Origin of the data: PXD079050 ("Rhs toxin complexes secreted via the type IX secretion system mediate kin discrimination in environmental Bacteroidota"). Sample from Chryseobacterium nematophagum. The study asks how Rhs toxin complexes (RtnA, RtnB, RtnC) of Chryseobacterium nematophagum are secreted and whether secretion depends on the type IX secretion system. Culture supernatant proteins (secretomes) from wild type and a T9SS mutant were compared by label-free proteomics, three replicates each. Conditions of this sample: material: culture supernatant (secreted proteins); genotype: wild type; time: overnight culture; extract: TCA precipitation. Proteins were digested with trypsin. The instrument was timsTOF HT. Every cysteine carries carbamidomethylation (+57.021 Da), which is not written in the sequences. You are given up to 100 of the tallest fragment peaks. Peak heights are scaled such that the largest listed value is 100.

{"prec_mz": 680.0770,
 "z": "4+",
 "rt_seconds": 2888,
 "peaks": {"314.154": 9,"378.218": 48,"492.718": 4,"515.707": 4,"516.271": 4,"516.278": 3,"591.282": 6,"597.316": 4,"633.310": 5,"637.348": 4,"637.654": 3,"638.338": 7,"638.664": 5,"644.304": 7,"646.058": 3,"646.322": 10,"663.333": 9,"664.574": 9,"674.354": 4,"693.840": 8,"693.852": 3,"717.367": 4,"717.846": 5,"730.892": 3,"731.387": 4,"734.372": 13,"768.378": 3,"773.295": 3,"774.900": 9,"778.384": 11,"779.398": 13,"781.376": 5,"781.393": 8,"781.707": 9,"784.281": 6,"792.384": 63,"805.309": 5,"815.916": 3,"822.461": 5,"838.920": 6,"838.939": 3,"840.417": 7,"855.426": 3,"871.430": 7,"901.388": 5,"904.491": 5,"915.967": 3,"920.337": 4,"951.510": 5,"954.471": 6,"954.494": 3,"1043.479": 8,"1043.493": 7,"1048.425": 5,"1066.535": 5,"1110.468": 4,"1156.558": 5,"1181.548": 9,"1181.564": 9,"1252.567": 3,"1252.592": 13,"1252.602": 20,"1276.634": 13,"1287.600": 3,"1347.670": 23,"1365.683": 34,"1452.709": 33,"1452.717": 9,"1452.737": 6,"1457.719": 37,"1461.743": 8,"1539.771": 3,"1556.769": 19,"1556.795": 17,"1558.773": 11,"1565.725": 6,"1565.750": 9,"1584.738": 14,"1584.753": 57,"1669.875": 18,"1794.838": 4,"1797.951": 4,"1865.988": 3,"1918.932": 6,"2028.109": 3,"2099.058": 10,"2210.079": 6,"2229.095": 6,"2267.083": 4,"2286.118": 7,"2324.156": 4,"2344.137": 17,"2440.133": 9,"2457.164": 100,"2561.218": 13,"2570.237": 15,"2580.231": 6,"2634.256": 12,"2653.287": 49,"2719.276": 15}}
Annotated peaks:
516.271: y4
663.333: y5
734.372: y6
871.430: y7
1043.479: y9
1156.558: y10
1287.600: y11
644.304: y11 2+
693.840: y12 2+
1457.719: y13
1556.769: y14
1669.875: y15
1797.951: y16
638.338: y17 3+
2099.058: y19
2457.164: y23
2570.237: y24
805.309: b8
920.337: b9
1048.425: b10
781.376: b15 2+
646.322: y5-NH3
1539.771: y14-NH3
2210.079: y20-H2O
2267.083: y21-H2O
2324.156: y22-H2O
2440.133: y23-NH3
1276.634: y24-H2O 2+
515.707: b10-H2O 2+
Sequence: M[Oxidation]IDGGEADDKIVAVMIGDHAFGHFR (prob. 0.99)
Modified residues: oxidation on M1; Chemical formula: C118H181N33O37S2; Precursor mass error: +1.9 ppm; Share of listed intensity explained: 32%; Bonds covered: 16 of 24; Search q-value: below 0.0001; Precursor neutral mass: 2716.279 Da; Order not fixed by the main ion series: D3-E6, A7-D8, G17-D18, G22-R25